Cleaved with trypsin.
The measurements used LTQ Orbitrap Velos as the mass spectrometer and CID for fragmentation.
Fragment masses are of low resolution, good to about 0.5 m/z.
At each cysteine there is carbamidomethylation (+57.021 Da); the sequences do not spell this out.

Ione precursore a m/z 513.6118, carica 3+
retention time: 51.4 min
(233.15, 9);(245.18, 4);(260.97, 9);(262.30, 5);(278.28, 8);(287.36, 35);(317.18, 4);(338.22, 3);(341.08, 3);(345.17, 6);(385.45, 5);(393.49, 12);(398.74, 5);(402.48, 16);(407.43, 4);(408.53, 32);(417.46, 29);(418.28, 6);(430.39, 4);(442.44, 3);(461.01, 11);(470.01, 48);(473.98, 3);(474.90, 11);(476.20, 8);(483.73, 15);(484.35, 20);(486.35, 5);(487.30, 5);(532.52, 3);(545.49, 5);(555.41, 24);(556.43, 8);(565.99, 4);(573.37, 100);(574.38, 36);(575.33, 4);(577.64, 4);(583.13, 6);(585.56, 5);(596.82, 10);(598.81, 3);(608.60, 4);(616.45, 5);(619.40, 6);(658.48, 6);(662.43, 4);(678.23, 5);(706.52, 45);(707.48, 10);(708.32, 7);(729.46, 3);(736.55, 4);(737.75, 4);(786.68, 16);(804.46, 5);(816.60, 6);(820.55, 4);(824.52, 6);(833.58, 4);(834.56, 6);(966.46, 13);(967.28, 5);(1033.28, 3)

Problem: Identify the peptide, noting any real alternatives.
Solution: YKVDLSPYPTISR (0.99)

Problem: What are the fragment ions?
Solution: 262.30 (y2+), 287.36 (y5++), 393.49 (b7-H2O++), 402.48 (b7++), 417.46 (y7++), 461.01 (y8++), 474.90 (b8-H2O++), 476.20 (y4+), 483.73 (b8++), 532.52 (b9++), 555.41 (y5-H2O+), 556.43 (y5-H2O+ isotope), 573.37 (y5+), 574.38 (y5+ isotope), 619.40 (b5+), 706.52 (b6+), 707.48 (b6+ isotope), 736.55 (y6+), 833.58 (y7+), 966.46 (b8+), 967.28 (b8+ isotope)